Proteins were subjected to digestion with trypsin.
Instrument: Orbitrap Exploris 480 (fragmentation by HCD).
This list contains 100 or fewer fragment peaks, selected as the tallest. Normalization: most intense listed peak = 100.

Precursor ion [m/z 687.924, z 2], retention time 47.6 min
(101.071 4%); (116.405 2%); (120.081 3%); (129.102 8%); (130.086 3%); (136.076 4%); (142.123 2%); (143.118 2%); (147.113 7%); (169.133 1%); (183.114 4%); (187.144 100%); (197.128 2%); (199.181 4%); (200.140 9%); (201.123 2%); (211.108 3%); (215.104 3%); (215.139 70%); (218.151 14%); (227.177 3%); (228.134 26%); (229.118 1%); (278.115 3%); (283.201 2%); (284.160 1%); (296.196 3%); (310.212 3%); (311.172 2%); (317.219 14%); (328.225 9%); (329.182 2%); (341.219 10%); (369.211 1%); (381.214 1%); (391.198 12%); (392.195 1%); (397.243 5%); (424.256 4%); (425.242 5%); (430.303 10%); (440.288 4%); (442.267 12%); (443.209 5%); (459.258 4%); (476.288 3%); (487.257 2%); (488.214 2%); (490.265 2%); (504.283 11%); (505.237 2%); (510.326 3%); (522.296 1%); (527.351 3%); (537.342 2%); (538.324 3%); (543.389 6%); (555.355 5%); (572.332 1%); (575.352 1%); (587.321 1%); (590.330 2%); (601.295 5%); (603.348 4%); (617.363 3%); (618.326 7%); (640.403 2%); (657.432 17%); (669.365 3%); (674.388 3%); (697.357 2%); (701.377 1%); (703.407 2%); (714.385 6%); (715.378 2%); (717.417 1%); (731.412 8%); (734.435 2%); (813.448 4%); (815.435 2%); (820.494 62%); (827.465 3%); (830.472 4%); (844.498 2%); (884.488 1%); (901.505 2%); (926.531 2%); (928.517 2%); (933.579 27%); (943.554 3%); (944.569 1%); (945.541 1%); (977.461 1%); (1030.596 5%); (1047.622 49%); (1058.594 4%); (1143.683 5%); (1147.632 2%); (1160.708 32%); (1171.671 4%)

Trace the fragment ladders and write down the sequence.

The neutral mass of the precursor (m/z 687.924, 2+) is 1373.833 Da.

y series, C-terminal residue first, counted from water plus a proton (19.018):
y1 147.113: +128.095 = K
y2 218.151: +71.038 = A
y3 317.219: +99.068 = V
y4 430.303: +113.084 = L/I
y5 543.389: +113.086 = L/I
y6 657.432: +114.043 = N
y7 820.494: +163.062 = Y
y8 933.579: +113.085 = L/I
y9 1047.622: +114.043 = N
y10 1160.708: +113.086 = L/I
Interval from the last y ion to the full peptide (MH+): 214.13 = a gap (could be L/I + T, in either order)

b series, read from the N-terminus, beginning at a proton (1.007):
b2 215.139: +214.132 = a gap (could be L/I + T, in either order)
b3 328.225: +113.086 = L/I
b4 442.267: +114.042 = N
b5 555.355: +113.088 = L/I
b 945.541: +390.186 = an unresolved gap

From these steps alone: [gap 214.132]LNLYNLLVAK. L stands for leucine or isoleucine, which have the same mass.

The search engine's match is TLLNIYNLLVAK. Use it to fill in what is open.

TL weighs 214.132, for the gap of 214.132.
The peptide's calculated mass is 1373.828 Da.

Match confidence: 0.99
Identified fragments: 129.102 y1-H2O, 130.086 y1-NH3, 136.076 Imm-Y, 147.113 y1, 187.144 a2, 197.128 b2-H2O, 199.181 int. LL-CO, 200.140 y2-H2O, 201.123 y2-NH3, 215.139 b2, 218.151 y2, 227.177 int. LL, 228.134 int. LN, 278.115 int. YN, 310.212 b3-H2O, 317.219 y3, 328.225 b3, 341.219 int. LLN, 391.198 int. NIY, 424.256 b4-H2O, 425.242 b4-NH3, 430.303 y4, 440.288 int. NLLV, 442.267 b4, 504.283 int. LNIY, 537.342 b5-H2O, 538.324 b5-NH3, 543.389 y5, 555.355 b5, 640.403 y6-NH3, 657.432 y6, 815.435 b7-NH3, 820.494 y7, 928.517 b8-NH3, 933.579 y8, 945.541 b8, 1030.596 y9-NH3, 1047.622 y9, 1143.683 y10-NH3, 1160.708 y10